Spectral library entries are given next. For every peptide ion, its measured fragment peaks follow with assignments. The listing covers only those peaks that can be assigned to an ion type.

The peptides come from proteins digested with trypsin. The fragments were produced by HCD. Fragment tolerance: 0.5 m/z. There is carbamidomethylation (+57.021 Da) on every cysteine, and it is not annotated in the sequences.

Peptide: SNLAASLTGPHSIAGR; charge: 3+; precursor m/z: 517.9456
157.02:30 <y1-H2O>,175.05:9 <y1>,185.01:30 <b2-NH3>,
202.09:100 <b2>,232.02:10 <y2>,298.08:10 <b3-NH3>,
303.20:9 <y3>,315.06:17 <b3>,320.68:8 <y6^2+>,
369.08:19 <b4-NH3 or y7^2+>,397.61:16 <y8^2+>,416.27:12 <y4>,
439.19:11 <b5-H2O or y9-H2O^2+>,448.20:41 <y9^2+>,503.22:29 <y5>,
504.87:9 <y10^2+>,548.28:18 <y11^2+>,583.71:12 <y12^2+>,
640.31:20 <y6>,737.30:41 <y7>,738.30:11 <y7 13C>,
794.34:60 <y8>,795.27:22 <y8 13C>,895.44:75 <y9>,
896.41:18 <y9 13C>,1008.41:10 <y10>
Certainty: 99%

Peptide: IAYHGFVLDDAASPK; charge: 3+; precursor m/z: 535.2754
129.04:13 <y1-H2O>,147.07:17 <y1>,157.09:10 <a2>,
185.10:15 <b2>,226.07:15 <y2-H2O>,244.17:100 <y2>,
331.18:64 <y3>,384.19:14 <y4-H2O>,402.18:17 <y4>,
473.23:32 <y5>,485.19:11 <b4>,542.19:23 <b5>,
588.29:32 <y6>,661.31:22 <a6>,685.27:10 <y7-H2O>,
689.28:71 <b6>,690.23:15 <b6 13C>,703.32:85 <y7>,
704.26:15 <y7 13C>,788.34:48 <b7>,789.37:12 <b7 13C>,
816.34:23 <y8>,1119.57:14 <y11>
Certainty: 99%

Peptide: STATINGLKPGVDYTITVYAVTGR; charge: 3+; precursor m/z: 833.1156
175.04:11 <y1>,188.99:15 <b2>,215.10:11 <y2-NH3>,
242.10:27 <b3-H2O>,333.13:11 <y3>,343.11:33 <b4-H2O>,
361.10:15 <b4>,432.24:10 <y4>,503.25:32 <y5>,
666.31:82 <y6>,667.29:21 <y6 13C>,765.40:57 <y7>,
766.33:17 <y7 13C>,866.43:100 <y8>,867.37:34 <y8 13C>,
870.36:11 <y16^2+>,979.54:45 <y9>,980.45:15 <y9 13C>,
1080.62:21 <y10>,1243.62:10 <y11>,1254.56:12 <b13>,
1358.62:18 <y12>,1500.71:10 <b15-H2O>,1611.76:65 <y15>,
1612.72:41 <y15 13C>
Certainty: 99%